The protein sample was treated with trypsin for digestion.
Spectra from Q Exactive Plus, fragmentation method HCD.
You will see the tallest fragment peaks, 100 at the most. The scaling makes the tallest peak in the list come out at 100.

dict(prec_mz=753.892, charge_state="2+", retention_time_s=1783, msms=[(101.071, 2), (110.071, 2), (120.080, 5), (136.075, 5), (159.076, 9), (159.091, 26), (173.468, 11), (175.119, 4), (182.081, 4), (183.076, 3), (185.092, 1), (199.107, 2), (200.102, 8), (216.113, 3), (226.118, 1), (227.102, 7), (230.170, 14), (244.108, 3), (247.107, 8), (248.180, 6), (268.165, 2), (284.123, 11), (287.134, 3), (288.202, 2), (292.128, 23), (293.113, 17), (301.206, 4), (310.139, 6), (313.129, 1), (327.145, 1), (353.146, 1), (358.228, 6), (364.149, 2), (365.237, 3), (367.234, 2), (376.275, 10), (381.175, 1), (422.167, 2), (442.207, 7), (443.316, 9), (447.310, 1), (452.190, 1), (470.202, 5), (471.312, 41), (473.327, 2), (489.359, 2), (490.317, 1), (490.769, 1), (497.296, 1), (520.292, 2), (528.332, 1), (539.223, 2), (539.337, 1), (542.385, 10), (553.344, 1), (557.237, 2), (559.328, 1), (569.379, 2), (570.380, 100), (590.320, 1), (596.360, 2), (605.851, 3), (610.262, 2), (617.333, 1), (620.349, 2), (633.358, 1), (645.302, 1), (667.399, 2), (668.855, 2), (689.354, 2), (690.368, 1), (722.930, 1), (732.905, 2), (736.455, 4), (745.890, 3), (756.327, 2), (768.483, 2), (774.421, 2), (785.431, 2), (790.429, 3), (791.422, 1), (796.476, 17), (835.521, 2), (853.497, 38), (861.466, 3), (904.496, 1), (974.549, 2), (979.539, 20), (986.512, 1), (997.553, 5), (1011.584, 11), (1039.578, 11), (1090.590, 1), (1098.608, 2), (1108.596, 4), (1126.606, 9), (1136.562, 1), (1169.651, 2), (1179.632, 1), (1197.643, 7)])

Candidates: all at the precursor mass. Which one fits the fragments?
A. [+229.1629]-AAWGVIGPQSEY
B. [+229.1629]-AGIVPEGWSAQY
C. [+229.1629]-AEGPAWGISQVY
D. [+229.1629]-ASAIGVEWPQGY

Answer: B
In terms of matched b and y ions, the counts are 2 for A, 12 for B, 2 for C and 2 for D.

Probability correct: 99%
Fragment ions: 182.081 is y1, 310.139 is y2, 381.175 is y3, 301.206 is b1, 358.228 is b2, 471.312 is b3, 570.380 is b4, 796.476 is b6, 853.497 is b7, 1039.578 is b8, 1126.606 is b9, 1197.643 is b10, 292.128 is y2-H2O, 293.113 is y2-NH3, 364.149 is y3-NH3, 1108.596 is b9-H2O, 1179.632 is b10-H2O, 443.316 is a3, 542.385 is a4, 768.483 is a6, 1011.584 is a8, 1098.608 is a9, 1169.651 is a10, 159.076 is int SA, 199.107 is int PE-CO, 200.102 is int AQ, 216.113 is int GW-CO, 227.102 is int PE, 244.108 is int GW, 284.123 is int PEG, 287.134 is int SAQ, 367.234 is int GIVP, 470.202 is int PEGW, 557.237 is int PEGWS, 101.071 is immonium Q, 136.075 is immonium Y, 159.091 is immonium W, 230.170 is tag ion